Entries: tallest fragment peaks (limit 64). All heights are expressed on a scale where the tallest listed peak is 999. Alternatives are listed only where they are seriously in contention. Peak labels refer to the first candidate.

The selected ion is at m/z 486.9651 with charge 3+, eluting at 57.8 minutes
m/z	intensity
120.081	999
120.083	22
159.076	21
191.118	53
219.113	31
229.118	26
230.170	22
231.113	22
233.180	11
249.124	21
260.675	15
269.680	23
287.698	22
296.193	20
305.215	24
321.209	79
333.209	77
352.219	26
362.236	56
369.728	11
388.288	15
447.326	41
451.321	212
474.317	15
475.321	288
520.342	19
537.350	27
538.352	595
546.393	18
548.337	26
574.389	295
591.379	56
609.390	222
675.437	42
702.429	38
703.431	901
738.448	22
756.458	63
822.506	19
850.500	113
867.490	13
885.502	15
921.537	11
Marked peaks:
120.081,imm. F
159.076,internal AS
191.118,internal FA-CO
219.113,internal FA
229.118,internal VE
260.675,y2-H2O^2
269.680,y2^2
296.193,y3-H2O^2
305.215,intact tag
362.236,b1
369.728,y4-H2O^2
447.326,a2
451.321,y1
475.321,b2
520.342,y2-H2O
538.352,y2
546.393,a3
574.389,b3
591.379,y3-H2O
609.390,y3
675.437,a4
703.431,b4
738.448,y4-H2O
756.458,y4
822.506,a5
850.500,b5
867.490,y5-H2O
885.502,y5
921.537,b6
Suggested sequence: (+304.21)-GIVEFASK(+304.21)
Chance of being right: 99%
Chemical formula: C55[13C]14H113N11[15N]4O18
Calculated mass: 1457.8739 Da
Precursor mass error: -0.3 ppm
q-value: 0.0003
Protein match: Splicing factor, proline- and glutamine-rich (Sfpq, Q8VIJ6)
Position in protein: 406-413
Organism: Mus musculus
Precursor neutral mass: 1457.873 Da
Order not shown by the fragments: none

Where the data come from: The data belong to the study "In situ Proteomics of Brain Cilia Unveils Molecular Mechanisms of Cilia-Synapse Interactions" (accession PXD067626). The biological material was derived from Mus musculus. Conditions of this sample: extract: streptavidin-enriched biotinylated proteins; fraction: fraction 7. Digestion protease: trypsin. The data were collected using HCD fragmentation.